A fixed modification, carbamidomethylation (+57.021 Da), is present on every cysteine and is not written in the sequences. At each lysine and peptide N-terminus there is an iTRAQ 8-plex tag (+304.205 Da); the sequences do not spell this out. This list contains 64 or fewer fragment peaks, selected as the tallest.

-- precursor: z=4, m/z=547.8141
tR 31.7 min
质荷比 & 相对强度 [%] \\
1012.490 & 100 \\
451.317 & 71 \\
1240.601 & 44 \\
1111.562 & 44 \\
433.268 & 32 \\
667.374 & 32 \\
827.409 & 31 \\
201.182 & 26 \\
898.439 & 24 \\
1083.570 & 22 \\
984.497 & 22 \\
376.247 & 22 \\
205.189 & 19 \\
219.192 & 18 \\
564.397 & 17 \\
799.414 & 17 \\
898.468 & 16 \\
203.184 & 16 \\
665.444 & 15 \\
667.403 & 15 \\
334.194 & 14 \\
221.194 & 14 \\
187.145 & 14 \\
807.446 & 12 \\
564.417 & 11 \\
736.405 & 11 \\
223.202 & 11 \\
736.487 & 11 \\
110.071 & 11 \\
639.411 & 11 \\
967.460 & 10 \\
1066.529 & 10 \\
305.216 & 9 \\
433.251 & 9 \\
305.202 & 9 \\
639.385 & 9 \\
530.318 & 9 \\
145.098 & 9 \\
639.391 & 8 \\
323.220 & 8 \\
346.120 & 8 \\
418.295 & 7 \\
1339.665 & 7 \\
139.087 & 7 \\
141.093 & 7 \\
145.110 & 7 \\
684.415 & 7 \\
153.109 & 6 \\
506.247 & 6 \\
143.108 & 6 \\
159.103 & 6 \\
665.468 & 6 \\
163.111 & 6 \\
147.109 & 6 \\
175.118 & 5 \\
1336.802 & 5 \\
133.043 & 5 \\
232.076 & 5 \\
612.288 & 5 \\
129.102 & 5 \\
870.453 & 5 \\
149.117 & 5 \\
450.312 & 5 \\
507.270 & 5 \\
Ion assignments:
| m/z | ion |
|---|---|
| 451.32 | y1 +K |
| 564.40 | y2 +L |
| 665.44 | y3 +T |
| 736.49 | y4 +A |
| 376.25 | b1 +A |
| 433.27 | b2 +G |
| 530.32 | b3 +P |
| 667.37 | b4 +H |
| 334.19 | b4^2+ |
| 827.41 | b5 +C |
| 898.44 | b6 +A |
| 1012.49 | b7 +N |
| 1111.56 | b8 +V |
| 1240.60 | b9 +E |
| 1339.67 | b10 +V |
| 898.47 | y14-NH3^2+ |
| 612.29 | b9-NH3^2+ |
| 639.39 | a4 |
| 799.41 | a5 |
| 870.45 | a6 |
| 984.50 | a7 |
| 232.08 | int. CA |
| 110.07 | imm(H) |
| 133.04 | imm(C(cam)) |
Rank 1: AGPHCANVEVIATLK
Probability correct: 99%
Mods: only the fixed ones; From protein: C-X-C motif chemokine (PPBP, A0ABI7X6W7); Protein positions: 72-86; Species: Felis catus; Order not fixed by the main ion series: none

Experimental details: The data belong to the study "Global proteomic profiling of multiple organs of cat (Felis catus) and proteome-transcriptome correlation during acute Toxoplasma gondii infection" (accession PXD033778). The sample comes from Felis catus. Recorded for this sample: time: 7 days post-infection. Digestion protease: trypsin. MS instrument: TripleTOF 5600.